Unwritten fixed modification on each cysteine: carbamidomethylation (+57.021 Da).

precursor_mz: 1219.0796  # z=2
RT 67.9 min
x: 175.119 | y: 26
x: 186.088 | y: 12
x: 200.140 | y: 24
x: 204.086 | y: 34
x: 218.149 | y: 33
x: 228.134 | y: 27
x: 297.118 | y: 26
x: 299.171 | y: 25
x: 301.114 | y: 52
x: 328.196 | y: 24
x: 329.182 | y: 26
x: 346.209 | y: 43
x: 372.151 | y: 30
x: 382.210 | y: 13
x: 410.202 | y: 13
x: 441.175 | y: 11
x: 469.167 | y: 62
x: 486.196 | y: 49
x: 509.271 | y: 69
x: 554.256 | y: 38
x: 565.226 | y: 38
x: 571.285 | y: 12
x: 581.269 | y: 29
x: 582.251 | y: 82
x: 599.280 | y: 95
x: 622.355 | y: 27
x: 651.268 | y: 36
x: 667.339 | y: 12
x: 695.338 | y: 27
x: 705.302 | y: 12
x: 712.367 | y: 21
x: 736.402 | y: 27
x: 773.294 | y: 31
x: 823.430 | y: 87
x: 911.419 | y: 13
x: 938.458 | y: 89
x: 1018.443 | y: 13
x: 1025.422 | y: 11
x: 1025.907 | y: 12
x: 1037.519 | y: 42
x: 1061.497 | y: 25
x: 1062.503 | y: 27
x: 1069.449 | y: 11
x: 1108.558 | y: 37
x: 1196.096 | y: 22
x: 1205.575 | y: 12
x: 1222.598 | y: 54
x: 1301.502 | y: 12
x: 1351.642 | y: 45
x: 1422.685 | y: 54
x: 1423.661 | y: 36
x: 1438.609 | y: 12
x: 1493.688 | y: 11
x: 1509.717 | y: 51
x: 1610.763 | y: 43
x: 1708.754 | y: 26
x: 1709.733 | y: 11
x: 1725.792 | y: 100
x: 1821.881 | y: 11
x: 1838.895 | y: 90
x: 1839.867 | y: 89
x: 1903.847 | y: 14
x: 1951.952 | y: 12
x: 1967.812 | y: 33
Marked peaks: 186.088 (int. AN) | 200.140 (y2-H2O) | 218.149 (y2) | 228.134 (int. NI) | 299.171 (int. ANI) | 301.114 (b3) | 328.196 (y3-H2O) | 329.182 (y3-NH3) | 346.209 (y3) | 372.151 (b4) | 469.167 (b5-NH3) | 486.196 (b5) | 509.271 (y4) | 571.285 (a6) | 581.269 (b6-H2O) | 582.251 (b6-NH3) | 599.280 (b6) | 622.355 (y5) | 695.338 (b7-NH3) | 712.367 (b7) | 736.402 (y6) | 823.430 (y7) | 911.419 (b9-NH3) | 938.458 (y8) | 1037.519 (y9) | 1108.558 (y10) | 1205.575 (y11-NH3) | 1222.598 (y11) | 1351.642 (y12) | 1422.685 (y13) | 1509.717 (y14) | 1610.763 (y15) | 1708.754 (y16-NH3) | 1725.792 (y16) | 1838.895 (y17) | 1951.952 (y18)
Interpretation: GDQANIIDTSAENAVDSNLYQAK
Conf.: 99%
Monoisotopic mass: 2436.1405 Da; Mass error: +1.7 ppm; Intensity explained: 71%; Backbone bonds with an ion: 19 of 22; Protein: Uncharacterized protein (DPMN_094886, A0A9D4L5H9); Observed mass: 2436.145 Da

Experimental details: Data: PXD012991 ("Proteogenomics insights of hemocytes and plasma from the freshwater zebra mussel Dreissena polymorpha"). Biological source: Dreissena polymorpha. Proteogenomic study of zebra mussel hemolymph combining RNA-seq-derived protein databases with shotgun proteomics to discover immune proteins in hemocytes and plasma. Four hemolymph-derived protein samples were analysed. The digestion used trypsin. Measured on Q Exactive.